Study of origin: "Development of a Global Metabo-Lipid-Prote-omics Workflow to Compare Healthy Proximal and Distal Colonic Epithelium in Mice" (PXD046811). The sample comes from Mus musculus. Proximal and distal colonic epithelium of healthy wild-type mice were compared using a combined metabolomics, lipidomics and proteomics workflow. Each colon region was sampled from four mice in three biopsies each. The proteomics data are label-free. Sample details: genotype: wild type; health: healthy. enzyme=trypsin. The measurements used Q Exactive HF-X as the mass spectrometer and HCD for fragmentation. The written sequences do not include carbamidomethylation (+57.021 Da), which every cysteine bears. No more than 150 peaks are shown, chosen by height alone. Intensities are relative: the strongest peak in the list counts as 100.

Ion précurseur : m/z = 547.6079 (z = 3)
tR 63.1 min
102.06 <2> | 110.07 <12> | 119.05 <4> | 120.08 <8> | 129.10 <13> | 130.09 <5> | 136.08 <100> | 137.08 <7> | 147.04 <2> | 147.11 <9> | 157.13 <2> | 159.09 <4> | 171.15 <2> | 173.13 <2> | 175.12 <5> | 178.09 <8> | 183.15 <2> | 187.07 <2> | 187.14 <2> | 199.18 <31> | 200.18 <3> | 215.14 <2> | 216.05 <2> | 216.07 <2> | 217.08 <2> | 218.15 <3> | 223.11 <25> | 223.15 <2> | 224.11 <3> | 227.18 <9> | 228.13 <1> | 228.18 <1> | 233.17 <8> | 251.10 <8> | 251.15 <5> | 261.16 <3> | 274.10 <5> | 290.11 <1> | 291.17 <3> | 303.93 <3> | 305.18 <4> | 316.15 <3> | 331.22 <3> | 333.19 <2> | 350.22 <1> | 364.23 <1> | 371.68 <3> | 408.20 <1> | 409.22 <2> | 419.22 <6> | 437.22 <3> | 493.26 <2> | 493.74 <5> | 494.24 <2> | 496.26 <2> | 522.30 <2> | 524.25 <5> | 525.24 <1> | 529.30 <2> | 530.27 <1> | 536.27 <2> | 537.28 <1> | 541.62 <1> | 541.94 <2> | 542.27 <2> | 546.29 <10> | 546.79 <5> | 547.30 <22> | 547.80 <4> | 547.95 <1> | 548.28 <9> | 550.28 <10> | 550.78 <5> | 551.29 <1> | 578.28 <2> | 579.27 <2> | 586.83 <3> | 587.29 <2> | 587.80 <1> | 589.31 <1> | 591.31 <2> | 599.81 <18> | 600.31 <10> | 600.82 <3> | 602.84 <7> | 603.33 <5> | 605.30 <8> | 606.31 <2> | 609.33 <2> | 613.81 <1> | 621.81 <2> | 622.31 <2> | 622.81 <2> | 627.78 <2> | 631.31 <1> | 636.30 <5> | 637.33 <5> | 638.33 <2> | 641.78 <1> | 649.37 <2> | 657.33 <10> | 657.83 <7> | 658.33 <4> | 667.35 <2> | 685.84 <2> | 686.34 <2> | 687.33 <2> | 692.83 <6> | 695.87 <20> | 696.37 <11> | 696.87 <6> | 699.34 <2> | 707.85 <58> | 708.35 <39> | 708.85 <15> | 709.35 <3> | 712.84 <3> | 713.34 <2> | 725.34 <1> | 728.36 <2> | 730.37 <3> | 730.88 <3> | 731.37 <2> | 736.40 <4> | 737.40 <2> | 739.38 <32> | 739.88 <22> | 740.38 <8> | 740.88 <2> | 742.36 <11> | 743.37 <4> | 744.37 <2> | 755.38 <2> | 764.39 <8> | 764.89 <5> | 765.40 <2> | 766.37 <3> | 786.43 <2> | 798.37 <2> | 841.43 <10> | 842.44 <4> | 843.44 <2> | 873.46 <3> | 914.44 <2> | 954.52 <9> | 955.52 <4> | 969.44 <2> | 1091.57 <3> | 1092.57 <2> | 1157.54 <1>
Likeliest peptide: YSGELHLVHWNSAK (confidence 0.90)
Elemental formula: C75H109N21O21; Precursor error: -5.4 ppm; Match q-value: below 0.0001; Observed mass: 1639.802 Da
Ions assigned: {"147.11": "y1", "218.15": "y2", "305.18": "y3", "419.22": "y4", "605.30": "y5", "742.36": "y6", "371.68": "y6²⁺", "841.43": "y7", "954.52": "y8", "1091.57": "y9", "602.84": "y10²⁺", "667.35": "y11²⁺", "695.87": "y12²⁺", "739.38": "y13²⁺", "493.26": "y13³⁺", "251.10": "b2", "129.10": "y1-H2O", "130.09": "y1-NH3", "587.29": "y5-H2O", "725.34": "y6-NH3", "730.37": "y13-H2O²⁺", "290.11": "b3-H2O", "223.11": "a2", "187.07": "int(GE)", "223.15": "int(LH-CO)", "251.15": "int(LH)", "274.10": "int(SGE)", "350.22": "int(HLV)", "364.23": "int(LHL)", "102.06": "immonium E", "110.07": "immonium H", "136.08": "immonium Y", "159.09": "immonium W", "137.08": "immonium Y 13C", "224.11": "a2 13C", "603.33": "y10²⁺ 13C", "606.31": "y5 13C", "696.37": "y12²⁺ 13C", "696.87": "y12²⁺ 13C2", "730.88": "y13-H2O²⁺ 13C", "739.88": "y13²⁺ 13C", "740.38": "y13²⁺ 13C2", "740.88": "y13²⁺ 13C3", "743.37": "y6 13C", "744.37": "y6 13C2", "842.44": "y7 13C", "843.44": "y7 13C2", "955.52": "y8 13C", "1092.57": "y9 13C"}